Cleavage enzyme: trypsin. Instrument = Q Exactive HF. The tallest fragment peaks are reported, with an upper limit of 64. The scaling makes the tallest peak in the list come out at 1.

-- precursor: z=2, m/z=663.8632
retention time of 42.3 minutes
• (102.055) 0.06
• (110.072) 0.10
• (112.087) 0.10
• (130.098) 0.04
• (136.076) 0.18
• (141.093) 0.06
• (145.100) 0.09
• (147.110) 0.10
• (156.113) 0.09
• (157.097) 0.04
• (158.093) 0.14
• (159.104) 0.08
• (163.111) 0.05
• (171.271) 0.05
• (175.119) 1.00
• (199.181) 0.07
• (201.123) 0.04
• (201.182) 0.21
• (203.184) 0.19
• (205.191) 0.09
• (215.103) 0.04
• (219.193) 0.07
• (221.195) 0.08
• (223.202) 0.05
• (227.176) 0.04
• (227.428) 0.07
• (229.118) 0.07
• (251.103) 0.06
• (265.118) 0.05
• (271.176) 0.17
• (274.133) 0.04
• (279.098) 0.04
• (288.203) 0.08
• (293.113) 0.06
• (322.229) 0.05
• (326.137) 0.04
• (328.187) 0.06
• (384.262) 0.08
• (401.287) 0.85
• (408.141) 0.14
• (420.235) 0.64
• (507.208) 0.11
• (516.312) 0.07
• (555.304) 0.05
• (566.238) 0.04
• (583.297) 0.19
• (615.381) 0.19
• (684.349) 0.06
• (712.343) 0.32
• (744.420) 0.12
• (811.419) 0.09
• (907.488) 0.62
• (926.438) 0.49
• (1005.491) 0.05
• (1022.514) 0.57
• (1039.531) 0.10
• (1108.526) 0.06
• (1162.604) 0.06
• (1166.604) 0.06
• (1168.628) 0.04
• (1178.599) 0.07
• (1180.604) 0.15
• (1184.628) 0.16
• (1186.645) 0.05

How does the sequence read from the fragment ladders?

Neutral mass 1325.712 Da (precursor m/z 663.8632, 2+).

y series | from C-terminus | start H2O + H+ (19.018):
y1 175.119: +156.101 = R
y2 288.203: +113.084 = L/I
y3 401.287: +113.084 = L/I
y4 516.312: +115.025 = D
y5 615.381: +99.069 = V
y6 744.420: +129.039 = E
y7 907.488: +163.068 = Y
What is left from the last y ion to MH+: 419.23 = D with the terminal +304.21

b ladder, read from the N-terminal end, beginning with a proton (1.007):
b1 420.235: +419.228 = D with the terminal +304.21
b2 583.297: +163.062 = Y
b3 712.343: +129.046 = E
b4 811.419: +99.076 = V
b5 926.438: +115.019 = D
b6 1039.531: +113.093 = L/I
Whole peptide (MH+, less water) minus the last b ion: 269.18 = possibly L/I + R (order not shown)

The match is the peptide [iTRAQ8plex]-DYEVDLLR. Its calculated mass is 1325.713 Da. Caveat: nothing in these steps tells L from I.

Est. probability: 99%
Ions assigned: 102.055 immonium E | 112.087 immonium R-NH3 | 136.076 immonium Y | 158.093 y1-NH3 | 175.119 y1 | 199.181 internal-LL-CO | 201.123 internal-EV-CO | 215.103 internal-VD | 227.176 internal-LL | 229.118 internal-EV | 265.118 internal-YE-CO | 271.176 y2-NH3 | 288.203 y2 | 293.113 internal-YE | 328.187 internal-VDL | 384.262 y3-NH3 | 401.287 y3 | 420.235 b1 | 507.208 internal-YEVD | 516.312 y4 | 555.304 a2 | 583.297 b2 | 615.381 y5 | 684.349 a3 | 712.343 b3 | 744.420 y6 | 811.419 b4 | 907.488 y7 | 926.438 b5 | 1039.531 b6